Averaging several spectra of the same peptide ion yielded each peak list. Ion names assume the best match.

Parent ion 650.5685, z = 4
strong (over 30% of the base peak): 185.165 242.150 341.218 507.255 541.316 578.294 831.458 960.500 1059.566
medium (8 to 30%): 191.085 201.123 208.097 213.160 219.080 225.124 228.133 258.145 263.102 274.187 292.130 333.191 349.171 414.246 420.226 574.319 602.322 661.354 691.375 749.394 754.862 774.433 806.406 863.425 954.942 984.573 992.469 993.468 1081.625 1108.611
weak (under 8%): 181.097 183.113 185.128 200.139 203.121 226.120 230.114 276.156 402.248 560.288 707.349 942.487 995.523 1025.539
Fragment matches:
y5	578.294
a2	185.165
y4	507.255
b3	341.218
y8	863.425
b2	213.160
y2	333.191
y6	691.375
b14 2+	754.862
y3	420.226
y7	806.406
y9	992.469
b18 2+	954.942
y5-H2O	560.288
Hits:
- LVQYKTDGDKGSTDVEGDLASSWK - 90%
Modified residues: none
Bonds covered: 11 of 23

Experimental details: Derived from Escherichia coli. Spectra were acquired by HCD fragmentation.